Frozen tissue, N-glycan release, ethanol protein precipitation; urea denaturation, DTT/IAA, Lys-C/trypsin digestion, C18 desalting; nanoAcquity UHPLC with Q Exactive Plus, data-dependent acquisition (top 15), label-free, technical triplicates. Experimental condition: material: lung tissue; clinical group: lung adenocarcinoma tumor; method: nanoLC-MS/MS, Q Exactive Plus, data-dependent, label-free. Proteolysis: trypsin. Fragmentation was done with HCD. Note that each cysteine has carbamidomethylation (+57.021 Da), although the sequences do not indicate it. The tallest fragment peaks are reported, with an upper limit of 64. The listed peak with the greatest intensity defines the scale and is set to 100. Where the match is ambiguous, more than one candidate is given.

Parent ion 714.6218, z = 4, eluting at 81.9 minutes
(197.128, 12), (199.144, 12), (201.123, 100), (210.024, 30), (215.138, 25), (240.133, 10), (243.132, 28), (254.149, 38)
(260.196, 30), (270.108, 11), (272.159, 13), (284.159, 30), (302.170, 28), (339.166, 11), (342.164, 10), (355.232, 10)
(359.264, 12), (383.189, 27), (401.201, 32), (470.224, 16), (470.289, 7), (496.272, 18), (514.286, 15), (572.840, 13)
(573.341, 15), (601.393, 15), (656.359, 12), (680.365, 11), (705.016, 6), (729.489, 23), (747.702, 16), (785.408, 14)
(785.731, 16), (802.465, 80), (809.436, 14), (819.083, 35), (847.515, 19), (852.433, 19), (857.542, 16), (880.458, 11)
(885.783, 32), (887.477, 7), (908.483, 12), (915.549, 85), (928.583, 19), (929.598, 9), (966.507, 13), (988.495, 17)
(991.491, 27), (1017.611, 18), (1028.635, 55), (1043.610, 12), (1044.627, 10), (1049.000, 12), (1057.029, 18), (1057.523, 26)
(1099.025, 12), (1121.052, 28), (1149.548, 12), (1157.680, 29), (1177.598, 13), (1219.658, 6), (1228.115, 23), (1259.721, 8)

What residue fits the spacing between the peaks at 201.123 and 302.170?
Delta = 101.047; match: threonine (T) (residue mass 101.048).

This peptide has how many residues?
Residues: 25.

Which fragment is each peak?
260.196 [y2 +IK]; 359.264 [y3 +V]; 601.393 [y5 +LE]; 729.489 [y6 +K]; 857.542 [y7 +Q]; 1043.610 [y8 +W]; 572.840 [y9++ +T]; 988.495 [y16++]; 1057.029 [y17++ +H]; 705.016 [y17+++]; 1121.052 [y19++ +GA]; 747.702 [y19+++]; 1177.598 [y20++ +L]; 785.408 [y20+++]; 1228.115 [y21++ +T]; 819.083 [y21+++]; 885.783 [y23+++ +TV]; 201.123 [b2 +SI]; 302.170 [b3 +T]; 470.289 [y4-H2O]; 284.159 [b3-H2O]; 254.149 [internal-TLG-H2O]; 272.159 [internal-TLG]; 573.341 [y9++ 13C]; 1057.523 [y17++ 13C]

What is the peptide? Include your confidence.
1) SITVTLGAHN(deam)ITEEEDTWQKLEVIK [99%]

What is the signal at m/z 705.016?
mz=705.016; ion=y17+++; description=the last 17 residues (HNITEEEDTWQKLEVIK), charge 3+

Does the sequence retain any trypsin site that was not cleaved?
1 missed, following K20.